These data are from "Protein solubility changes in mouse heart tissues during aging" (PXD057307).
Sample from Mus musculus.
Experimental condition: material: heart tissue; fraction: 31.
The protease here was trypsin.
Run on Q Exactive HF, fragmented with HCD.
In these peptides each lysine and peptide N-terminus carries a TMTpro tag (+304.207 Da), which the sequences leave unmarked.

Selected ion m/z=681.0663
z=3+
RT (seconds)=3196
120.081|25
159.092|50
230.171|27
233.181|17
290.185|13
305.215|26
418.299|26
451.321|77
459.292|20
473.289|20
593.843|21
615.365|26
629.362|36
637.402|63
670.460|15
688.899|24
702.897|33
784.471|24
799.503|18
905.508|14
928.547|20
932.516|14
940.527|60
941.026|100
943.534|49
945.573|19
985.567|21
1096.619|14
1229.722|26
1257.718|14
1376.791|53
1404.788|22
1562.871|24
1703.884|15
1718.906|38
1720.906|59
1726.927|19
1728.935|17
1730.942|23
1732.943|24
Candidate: ILREEGPSAFWK
Estimated probability: 99%
Lower-ranked matches: n/a
Modified residues: only the fixed ones | Elemental formula: C83[13C]14H151N19[15N]4O24 | Error: +5.7 ppm | Share of listed intensity explained: 52% | Backbone bonds with an ion: 6 of 11 | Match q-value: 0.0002 | From protein: Electrogenic aspartate/glutamate antiporter SLC25A12, mitochondrial (Slc25a12, Q8BH59) | Precursor neutral mass: 2040.177 Da
What each peak is: [(120.081, "Imm-F"), (159.092, "Imm-W"), (305.215, "cleaved tag"), (418.299, "b1+"), (451.321, "y1+"), (473.289, "b5++"), (593.843, "b8++"), (629.362, "b9++"), (637.402, "y2+"), (670.460, "b3-NH3+"), (702.897, "b10++"), (784.471, "y3+"), (799.503, "b4-NH3+"), (928.547, "b5-NH3+"), (945.573, "b5+"), (985.567, "b6-NH3+"), (1096.619, "y7+"), (1229.722, "a9+"), (1257.718, "b9+"), (1376.791, "a10+"), (1404.788, "b10+")]